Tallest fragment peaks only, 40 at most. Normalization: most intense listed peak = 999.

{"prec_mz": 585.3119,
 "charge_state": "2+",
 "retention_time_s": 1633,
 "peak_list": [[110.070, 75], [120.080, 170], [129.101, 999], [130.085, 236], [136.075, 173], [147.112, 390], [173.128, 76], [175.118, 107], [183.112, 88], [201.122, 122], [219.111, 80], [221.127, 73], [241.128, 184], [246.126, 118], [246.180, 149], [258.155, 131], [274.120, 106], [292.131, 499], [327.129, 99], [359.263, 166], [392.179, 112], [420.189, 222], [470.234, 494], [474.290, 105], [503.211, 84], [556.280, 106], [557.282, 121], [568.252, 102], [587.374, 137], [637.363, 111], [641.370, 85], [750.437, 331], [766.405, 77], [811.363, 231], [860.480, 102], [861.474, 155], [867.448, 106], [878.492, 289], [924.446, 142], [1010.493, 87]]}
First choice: M[Dioxidation]KQYLDLVK
Match confidence: probable, 90%
PTMs: dioxidation on M1
Molecular formula: C52H88N12O16S
Monoisotopic mass: 1168.6162 Da
Explained intensity: 63%
Cleavages seen: 7 of 8
Source protein: Thymidylate synthase (thyA, A5FJV8)
Labelled peaks: 147.112 -> y1; 246.180 -> y2; 359.263 -> y3; 474.290 -> y4; 587.374 -> y5; 750.437 -> y6; 878.492 -> y7; 292.131 -> b2; 420.189 -> b3; 811.363 -> b6; 924.446 -> b7; 129.101 -> y1-H2O; 130.085 -> y1-NH3; 860.480 -> y7-H2O; 861.474 -> y7-NH3; 274.120 -> b2-H2O; 392.179 -> int YLD; 136.075 -> imm. Y

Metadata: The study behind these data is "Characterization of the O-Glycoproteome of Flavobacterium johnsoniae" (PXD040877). Species sampled: Flavobacterium johnsoniae UW101. Experimental condition: strain: UW101; material: soluble fraction; extract: SDS-PAGE gel bands, trypsin digest. The proteins had been digested by trypsin. MS instrument: Orbitrap Fusion Lumos.